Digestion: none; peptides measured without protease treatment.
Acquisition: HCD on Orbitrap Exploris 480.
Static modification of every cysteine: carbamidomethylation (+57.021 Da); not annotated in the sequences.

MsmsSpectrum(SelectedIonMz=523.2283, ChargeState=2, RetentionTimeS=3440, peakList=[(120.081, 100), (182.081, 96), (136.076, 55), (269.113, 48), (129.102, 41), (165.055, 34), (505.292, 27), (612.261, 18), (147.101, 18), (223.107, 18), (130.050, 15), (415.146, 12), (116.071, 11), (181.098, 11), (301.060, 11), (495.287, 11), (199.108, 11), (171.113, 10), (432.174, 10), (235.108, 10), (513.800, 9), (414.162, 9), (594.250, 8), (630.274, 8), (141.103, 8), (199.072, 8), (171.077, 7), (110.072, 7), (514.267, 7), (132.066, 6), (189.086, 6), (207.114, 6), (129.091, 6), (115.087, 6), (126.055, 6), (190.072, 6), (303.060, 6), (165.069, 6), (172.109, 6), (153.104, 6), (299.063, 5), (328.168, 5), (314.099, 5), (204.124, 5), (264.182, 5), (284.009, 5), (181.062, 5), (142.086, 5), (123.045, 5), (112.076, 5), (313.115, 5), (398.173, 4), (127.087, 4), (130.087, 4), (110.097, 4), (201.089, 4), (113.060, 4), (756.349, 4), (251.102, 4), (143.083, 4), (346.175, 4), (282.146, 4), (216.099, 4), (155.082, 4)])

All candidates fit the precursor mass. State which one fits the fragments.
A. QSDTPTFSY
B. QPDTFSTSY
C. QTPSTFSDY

The answer is A, QSDTPTFSY. Matches among the b and y ions: 5 for A, 2 for B and 1 for C.

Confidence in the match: 0.99
Peak labels: [(120.081, "imm(F)"), (136.076, "imm(Y)"), (171.113, "internal TP-28"), (181.098, "internal TP-18"), (182.081, "y1"), (199.072, "b2-17"), (199.108, "internal TP"), (207.114, "internal FS-28"), (216.099, "b2"), (235.108, "internal FS"), (251.102, "y2-18"), (269.113, "y2"), (313.115, "b3-18"), (314.099, "b3-17"), (328.168, "internal PTF-18"), (346.175, "internal PTF"), (398.173, "y3-18"), (414.162, "b4-18"), (415.146, "b4-17"), (432.174, "b4"), (612.261, "b6-18"), (630.274, "b6")]